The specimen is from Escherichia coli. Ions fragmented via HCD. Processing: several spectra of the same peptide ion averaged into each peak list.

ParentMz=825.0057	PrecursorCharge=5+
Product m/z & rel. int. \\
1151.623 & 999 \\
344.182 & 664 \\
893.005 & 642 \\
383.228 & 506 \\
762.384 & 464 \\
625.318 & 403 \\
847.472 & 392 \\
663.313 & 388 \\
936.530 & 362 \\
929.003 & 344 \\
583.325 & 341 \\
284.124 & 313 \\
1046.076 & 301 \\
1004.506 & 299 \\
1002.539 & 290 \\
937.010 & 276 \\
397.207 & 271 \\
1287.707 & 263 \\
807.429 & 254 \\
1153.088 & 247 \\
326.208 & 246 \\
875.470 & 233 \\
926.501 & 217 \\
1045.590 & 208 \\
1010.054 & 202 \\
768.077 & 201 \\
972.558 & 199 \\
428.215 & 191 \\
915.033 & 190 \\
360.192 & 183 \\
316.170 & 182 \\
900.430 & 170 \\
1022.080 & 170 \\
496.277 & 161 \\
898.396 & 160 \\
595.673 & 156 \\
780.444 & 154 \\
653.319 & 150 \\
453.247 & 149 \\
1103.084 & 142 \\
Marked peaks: 780.444 y_13++ | 893.005 y_15++ +PQ | 595.673 y_15+++ | 936.530 y_16++ +S | 1010.054 y_17++ +F | 1103.084 y_19++ +DA | 1151.623 y_20++ +P | 768.077 y_20+++ | 898.396 b_8 | 284.124 internal PDA | 397.207 internal LPDA | 653.319 internal PESPEI
Candidates, best first:
- NMPESPEIFEQAMSN[Deamidated]LPDAFSPQLLFLDADRNTLIR [low]